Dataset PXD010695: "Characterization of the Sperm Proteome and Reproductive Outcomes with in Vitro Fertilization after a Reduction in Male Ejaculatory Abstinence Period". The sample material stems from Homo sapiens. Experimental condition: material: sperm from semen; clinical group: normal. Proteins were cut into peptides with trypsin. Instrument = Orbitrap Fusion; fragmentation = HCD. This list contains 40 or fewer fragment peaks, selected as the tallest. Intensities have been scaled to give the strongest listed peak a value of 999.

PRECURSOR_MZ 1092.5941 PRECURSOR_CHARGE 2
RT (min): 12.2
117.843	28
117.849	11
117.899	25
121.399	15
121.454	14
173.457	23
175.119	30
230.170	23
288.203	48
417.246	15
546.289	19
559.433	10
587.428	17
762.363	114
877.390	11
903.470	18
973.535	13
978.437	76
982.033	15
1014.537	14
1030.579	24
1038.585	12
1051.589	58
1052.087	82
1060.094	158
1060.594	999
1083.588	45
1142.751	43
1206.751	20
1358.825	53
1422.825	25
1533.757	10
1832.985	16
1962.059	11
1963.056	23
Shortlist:
1) [+229.1629]-K[+229.1629]M[+15.9949]K[+229.1629]DTDSEEEIR: 99%
Mods: a TMT 6/10/11-plex tag on the N-terminus, a TMT 6/10/11-plex tag on K1, oxidation on M2 and a TMT 6/10/11-plex tag on K3
Elemental formula: C83[13C]12H161N20[15N]3O32S
Mass error: +1.1 ppm
Explained intensity: 74%
Backbone bonds with an ion: 8 of 11
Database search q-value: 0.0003
Ion assignments: 1060.594 (precursor-CH4SO++), 762.363 (y6), 978.437 (y8), 1358.825 (b6-CH4SO), 288.203 (y2), 1083.588 (precursor-H2O++), 1142.751 (b4-CH4SO), 175.119 (y1), 1422.825 (b6), 230.170 (whole tag), 1206.751 (b4), 546.289 (y4), 587.428 (b1), 1832.985 (b10-CH4SO), 417.246 (y3), 877.390 (y7), 1533.757 (y11-CH4SO), 559.433 (a1)